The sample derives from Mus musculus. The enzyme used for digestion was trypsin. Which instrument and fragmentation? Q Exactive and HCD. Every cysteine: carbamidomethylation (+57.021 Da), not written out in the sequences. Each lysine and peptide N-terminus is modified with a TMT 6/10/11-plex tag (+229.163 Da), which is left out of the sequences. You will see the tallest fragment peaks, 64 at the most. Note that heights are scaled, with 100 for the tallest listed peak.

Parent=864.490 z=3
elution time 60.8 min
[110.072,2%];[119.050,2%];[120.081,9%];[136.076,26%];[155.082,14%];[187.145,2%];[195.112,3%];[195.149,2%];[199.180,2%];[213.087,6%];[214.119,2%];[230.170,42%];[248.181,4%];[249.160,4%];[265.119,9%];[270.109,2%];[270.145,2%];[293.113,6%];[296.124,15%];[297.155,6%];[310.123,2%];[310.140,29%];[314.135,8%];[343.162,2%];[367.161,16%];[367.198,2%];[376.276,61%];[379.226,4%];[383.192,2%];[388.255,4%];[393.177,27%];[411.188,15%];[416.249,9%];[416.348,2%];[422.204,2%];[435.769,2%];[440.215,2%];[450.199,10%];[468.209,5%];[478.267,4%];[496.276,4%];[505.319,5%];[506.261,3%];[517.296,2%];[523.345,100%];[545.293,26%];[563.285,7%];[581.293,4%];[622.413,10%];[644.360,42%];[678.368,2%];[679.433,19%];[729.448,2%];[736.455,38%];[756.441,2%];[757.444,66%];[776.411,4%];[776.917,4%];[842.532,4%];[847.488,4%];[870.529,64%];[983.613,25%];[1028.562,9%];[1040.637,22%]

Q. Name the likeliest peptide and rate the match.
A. WEVLIIGPPDTLYEGGVFK
Estimated confidence: 99%

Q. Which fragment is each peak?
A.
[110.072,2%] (n/a);[119.050,2%] (n/a);[120.081,9%] (Imm-F);[136.076,26%] (Imm-Y);[155.082,14%] (int. GP);[187.145,2%] (n/a);[195.112,3%] (int. PP);[195.149,2%] (n/a);[199.180,2%] (n/a);[213.087,6%] (int. PD);[214.119,2%] (int. GGV);[230.170,42%] (whole tag);[248.181,4%] (n/a);[249.160,4%] (n/a);[265.119,9%] (int. YE-CO);[270.109,2%] (n/a);[270.145,2%] (n/a);[293.113,6%] (int. YE);[296.124,15%] (int. PDT-H2O);[297.155,6%] (n/a);[310.123,2%] (n/a);[310.140,29%] (int. PPD);[314.135,8%] (int. PDT);[343.162,2%] (int. EGGV);[367.161,16%] (int. GPPD);[367.198,2%] (n/a);[376.276,61%] (y1);[379.226,4%] (n/a);[383.192,2%] (n/a);[388.255,4%] (a1);[393.177,27%] (n/a);[411.188,15%] (int. PPDT);[416.249,9%] (b1);[416.348,2%] (n/a);[422.204,2%] (n/a);[435.769,2%] (n/a);[440.215,2%] (n/a);[450.199,10%] (n/a);[468.209,5%] (n/a);[478.267,4%] (n/a);[496.276,4%] (n/a);[505.319,5%] (n/a);[506.261,3%] (n/a);[517.296,2%] (a2);[523.345,100%] (y2);[545.293,26%] (b2);[563.285,7%] (n/a);[581.293,4%] (n/a);[622.413,10%] (y3);[644.360,42%] (b3);[678.368,2%] (n/a);[679.433,19%] (y4);[729.448,2%] (a4);[736.455,38%] (y5);[756.441,2%] (n/a);[757.444,66%] (b4);[776.411,4%] (y12(2+));[776.917,4%] (y12(2+) iso1);[842.532,4%] (a5);[847.488,4%] (y6-H2O);[870.529,64%] (b5);[983.613,25%] (b6);[1028.562,9%] (y7);[1040.637,22%] (b7)